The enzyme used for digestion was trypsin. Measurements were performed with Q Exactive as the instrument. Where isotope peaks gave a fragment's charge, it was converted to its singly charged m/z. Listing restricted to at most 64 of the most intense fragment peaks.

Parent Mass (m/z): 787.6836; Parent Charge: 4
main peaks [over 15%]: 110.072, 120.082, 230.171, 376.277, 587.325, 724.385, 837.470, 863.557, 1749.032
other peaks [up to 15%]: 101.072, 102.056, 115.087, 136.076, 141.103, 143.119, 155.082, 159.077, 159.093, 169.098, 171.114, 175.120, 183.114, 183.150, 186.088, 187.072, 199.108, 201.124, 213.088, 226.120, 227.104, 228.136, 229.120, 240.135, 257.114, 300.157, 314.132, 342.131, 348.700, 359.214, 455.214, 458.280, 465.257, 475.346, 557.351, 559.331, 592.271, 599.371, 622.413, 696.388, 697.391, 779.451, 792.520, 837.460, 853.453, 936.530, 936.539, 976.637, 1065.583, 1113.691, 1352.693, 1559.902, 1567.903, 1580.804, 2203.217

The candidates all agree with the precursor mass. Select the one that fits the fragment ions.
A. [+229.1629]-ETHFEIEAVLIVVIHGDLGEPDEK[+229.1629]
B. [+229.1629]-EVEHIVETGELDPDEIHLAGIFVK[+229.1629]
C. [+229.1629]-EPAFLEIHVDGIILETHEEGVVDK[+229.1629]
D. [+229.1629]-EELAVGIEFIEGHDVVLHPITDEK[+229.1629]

B

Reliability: 99%
Matched peaks: 102.056 (Imm-E), 110.072 (Imm-H), 120.082 (Imm-F), 143.119 (internal GI-CO), 159.077 (internal TG), 171.114 (internal GI), 187.072 (internal GE), 201.124 (internal VE-CO), 213.088 (internal DP), 229.120 (internal VE), 230.171 (tag ion), 300.157 (internal GEL), 342.131 (internal PDE), 359.214 (b1), 376.277 (y1), 455.214 (internal ELDP), 458.280 (b2), 475.346 (y2), 557.351 (y8²⁺), 559.331 (a3), 587.325 (b3), 592.271 (internal PDEIH), 622.413 (y3), 696.388 (a4), 724.385 (b4), 792.520 (y5), 837.470 (b5), 863.557 (y6), 936.539 (b6), 976.637 (y7), 1065.583 (b7), 1113.691 (y8), 1352.693 (b10), 1567.903 (y12), 1580.804 (b12)